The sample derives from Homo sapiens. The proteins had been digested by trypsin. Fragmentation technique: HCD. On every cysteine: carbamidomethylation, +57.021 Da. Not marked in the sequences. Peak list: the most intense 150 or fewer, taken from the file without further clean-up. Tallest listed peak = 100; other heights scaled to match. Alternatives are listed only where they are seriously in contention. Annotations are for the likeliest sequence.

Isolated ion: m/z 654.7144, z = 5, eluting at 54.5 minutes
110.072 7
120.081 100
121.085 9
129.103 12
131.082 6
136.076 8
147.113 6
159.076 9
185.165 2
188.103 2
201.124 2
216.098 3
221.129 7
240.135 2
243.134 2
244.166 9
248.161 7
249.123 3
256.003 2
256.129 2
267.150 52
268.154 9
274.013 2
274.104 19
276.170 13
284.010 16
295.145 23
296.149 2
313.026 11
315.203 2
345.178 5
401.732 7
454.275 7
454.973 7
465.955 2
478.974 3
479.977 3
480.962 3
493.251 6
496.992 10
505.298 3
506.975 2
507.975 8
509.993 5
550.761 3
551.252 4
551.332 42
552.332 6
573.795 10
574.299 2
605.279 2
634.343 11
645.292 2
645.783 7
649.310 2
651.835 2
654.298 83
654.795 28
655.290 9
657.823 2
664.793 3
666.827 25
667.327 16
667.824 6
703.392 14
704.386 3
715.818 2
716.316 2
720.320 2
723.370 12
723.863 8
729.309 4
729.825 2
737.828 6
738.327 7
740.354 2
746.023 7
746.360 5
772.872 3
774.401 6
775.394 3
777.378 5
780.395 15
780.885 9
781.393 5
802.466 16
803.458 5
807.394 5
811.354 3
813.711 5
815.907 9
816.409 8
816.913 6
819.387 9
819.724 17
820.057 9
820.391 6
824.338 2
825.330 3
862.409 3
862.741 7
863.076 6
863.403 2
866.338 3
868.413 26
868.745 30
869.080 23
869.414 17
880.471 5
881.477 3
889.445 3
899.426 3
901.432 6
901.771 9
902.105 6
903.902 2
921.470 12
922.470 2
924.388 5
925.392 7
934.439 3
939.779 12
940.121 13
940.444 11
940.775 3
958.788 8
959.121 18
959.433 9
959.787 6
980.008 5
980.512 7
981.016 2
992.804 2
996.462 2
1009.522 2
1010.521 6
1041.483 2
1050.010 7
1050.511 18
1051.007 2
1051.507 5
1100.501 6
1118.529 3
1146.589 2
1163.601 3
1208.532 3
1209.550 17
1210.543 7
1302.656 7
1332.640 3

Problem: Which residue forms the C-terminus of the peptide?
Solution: Lysine, K.

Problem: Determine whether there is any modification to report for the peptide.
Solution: Modifications to report: none.

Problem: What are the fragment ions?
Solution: 110.072 imm(H); 120.081 imm(F); 121.085 imm(F) iso1; 129.103 y1-H2O+; 131.082 int TG-CO; 136.076 imm(Y); 147.113 y1+; 159.076 int TG; 221.129 int FT-CO; 248.161 y2+; 249.123 int FT; 267.150 a2+; 268.154 a2+ iso1; 274.104 int TGD; 295.145 b2+; 296.149 b2+ iso1; 505.298 y4+; 573.795 y9++; 574.299 y9++ iso1; 634.343 y5+; 657.823 y11-H2O++; 666.827 y11++; 667.327 y11++ iso1; 667.824 y11++ iso2; 723.370 y12++; 737.828 b13-H2O++; 738.327 b13-H2O++ iso1; 746.023 y19+++; 746.360 y19+++ iso1; 780.395 y13++; 807.394 y14-NH3++; 811.354 b14-H2O++; 815.907 y14++; 816.409 y14++ iso1; 816.913 y14++ iso2; 819.387 y21+++; 819.724 y21+++ iso1; 820.057 y21+++ iso2; 820.391 y21+++ iso3; 868.413 y22+++; 868.745 y22+++ iso1; 869.080 y22+++ iso2; 869.414 y22+++ iso3; 880.471 y7+; 881.477 y7+ iso1; 889.445 y15++; 901.432 y23+++; 901.771 y23+++ iso1; 902.105 y23+++ iso2; 903.902 b16-H2O++; 939.779 y24+++; 940.121 y24+++ iso1; 958.788 y25+++; 959.121 y25+++ iso1; 1009.522 y8+; 1041.483 y27+++; 1050.010 y18++; 1118.529 y19++; 1146.589 y9+; 1332.640 y11+

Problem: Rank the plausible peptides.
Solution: FFTGDVFGYHGYTFANLGEHEFVEEKTK 0.99

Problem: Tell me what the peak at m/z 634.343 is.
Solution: That peak, m/z 634.343, is y5+: the last 5 residues (EEKTK), charge 1+.

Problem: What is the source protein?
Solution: SUMO-activating enzyme subunit 1 (SAE1, Q9UBE0), residues 153 to 180.

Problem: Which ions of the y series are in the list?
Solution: y1, y2, y4, y5, y7, y8, y9, y11, y12, y13, y14, y15, y18, y19, y21, y22, y23, y24, y25 and y27.

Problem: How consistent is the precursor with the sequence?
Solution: The theoretical m/z is 654.7101, which gives an error of +6.5 ppm.